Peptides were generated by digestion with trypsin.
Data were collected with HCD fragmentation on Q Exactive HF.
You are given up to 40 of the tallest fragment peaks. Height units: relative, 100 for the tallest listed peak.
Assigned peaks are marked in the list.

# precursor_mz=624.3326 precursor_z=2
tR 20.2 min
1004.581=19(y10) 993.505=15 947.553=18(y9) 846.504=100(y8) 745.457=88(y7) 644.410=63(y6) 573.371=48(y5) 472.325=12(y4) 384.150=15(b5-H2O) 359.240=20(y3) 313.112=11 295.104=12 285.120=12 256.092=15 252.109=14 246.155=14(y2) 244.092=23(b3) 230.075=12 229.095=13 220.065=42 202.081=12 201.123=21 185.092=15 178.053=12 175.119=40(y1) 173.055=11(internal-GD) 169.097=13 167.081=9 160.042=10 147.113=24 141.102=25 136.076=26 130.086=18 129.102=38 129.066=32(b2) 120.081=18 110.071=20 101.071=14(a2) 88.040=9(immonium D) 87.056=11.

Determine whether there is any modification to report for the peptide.
No, nothing to report.

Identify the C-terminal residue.
It is arginine (R).

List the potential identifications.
{"AGDGTTTATILAR": "very strong, 99%"}